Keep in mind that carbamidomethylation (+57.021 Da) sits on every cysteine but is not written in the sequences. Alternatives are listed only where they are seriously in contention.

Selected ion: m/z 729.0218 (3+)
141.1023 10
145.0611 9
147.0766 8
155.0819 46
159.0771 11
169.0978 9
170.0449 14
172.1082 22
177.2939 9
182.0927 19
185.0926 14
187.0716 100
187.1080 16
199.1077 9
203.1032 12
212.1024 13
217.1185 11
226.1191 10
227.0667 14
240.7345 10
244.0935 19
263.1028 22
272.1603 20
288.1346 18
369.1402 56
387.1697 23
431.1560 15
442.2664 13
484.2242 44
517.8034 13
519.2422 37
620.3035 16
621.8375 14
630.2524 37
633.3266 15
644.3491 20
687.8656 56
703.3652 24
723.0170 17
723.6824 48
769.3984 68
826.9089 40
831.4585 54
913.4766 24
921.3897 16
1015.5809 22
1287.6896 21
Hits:
- QAGEFDYSGSQAIKALKEEN (confidence 0.90)
Chemical formula: C94H145N25O35 | Calculated mass: 2184.0335 Da | Mass error: +4.6 ppm | Bonds covered: 8 of 19 | Neutral mass: 2184.044 Da | Residues the ladder does not order: Q1-F5, G9-Q11, A12-I13, A15-L16, K17-N20
Fragment ions: 187.0716 [GE internal], 769.3984 [y14++], 687.8656 [y13++], 369.1402 [b4-NH3], 831.4585 [y7], 826.9089 [y15++], 630.2524 [b6-H2O], 519.2422 [y4], 703.3652 [y6], 172.1082 [a2], 1015.5809 [y9], 263.1028 [FD internal], 1287.6896 [y12], 644.3491 [y12++], 244.0935 [y2-H2O], 182.0927 [b2-H2O], 723.0170 [prec-H2O+++], 442.2664 [ALKE internal], 159.0771 [GE-CO internal], 145.0611 [SG internal]

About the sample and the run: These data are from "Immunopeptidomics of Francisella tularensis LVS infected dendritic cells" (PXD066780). The study identifies MHC class II peptides from Francisella tularensis presented by mouse bone marrow-derived dendritic cells infected with the LVS strain or its dsbA deletion mutant, with lipopolysaccharide-stimulated uninfected cells as controls. It also compares the proteomes of in vitro cultured LVS and LVS dsbA mutant bacteria by label-free quantitation. MHC-II (I-Ab) complexes were immunoprecipitated with Y-3P antibody, acid-eluted and cleaned by SCX and C18 solid-phase extraction. Bacterial pellets were lysed in SDC and digested with Lys-C/trypsin. Nano-LC C18 reversed phase with positive-mode HCD DDA on a Q Exactive. Peptides analyzed as is, no protease digest. Source instrument: Q Exactive.